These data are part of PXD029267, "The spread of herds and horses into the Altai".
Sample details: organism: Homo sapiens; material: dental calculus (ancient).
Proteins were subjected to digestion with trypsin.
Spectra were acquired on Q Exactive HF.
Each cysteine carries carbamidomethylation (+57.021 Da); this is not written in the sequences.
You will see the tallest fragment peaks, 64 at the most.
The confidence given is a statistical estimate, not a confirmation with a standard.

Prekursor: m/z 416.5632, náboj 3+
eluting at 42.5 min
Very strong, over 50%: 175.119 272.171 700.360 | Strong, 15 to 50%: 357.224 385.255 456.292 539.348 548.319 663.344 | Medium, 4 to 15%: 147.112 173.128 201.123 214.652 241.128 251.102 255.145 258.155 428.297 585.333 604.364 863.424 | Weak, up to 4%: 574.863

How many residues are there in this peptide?
Residues: 10.

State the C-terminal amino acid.
Arginine, R.

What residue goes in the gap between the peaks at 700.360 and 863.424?
They sit 163.064 apart, and that matches tyrosine (Y) (residue mass 163.063).

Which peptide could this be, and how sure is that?
#1 TRVVEDYIPR (confidence 99%)

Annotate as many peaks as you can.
{"175.119": "y1", "241.128": "b2-17", "255.145": "y2-17", "258.155": "b2", "272.171": "y2", "357.224": "b3", "385.255": "y3", "428.297": "a4", "456.292": "b4", "548.319": "y4", "585.333": "b5", "663.344": "y5", "700.360": "b6", "863.424": "b7"}

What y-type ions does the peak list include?
y1, y2, y3, y4 and y5.

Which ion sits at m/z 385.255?
The peak at m/z 385.255 is assigned to y3, which represents the last 3 residues (IPR), charge 1+.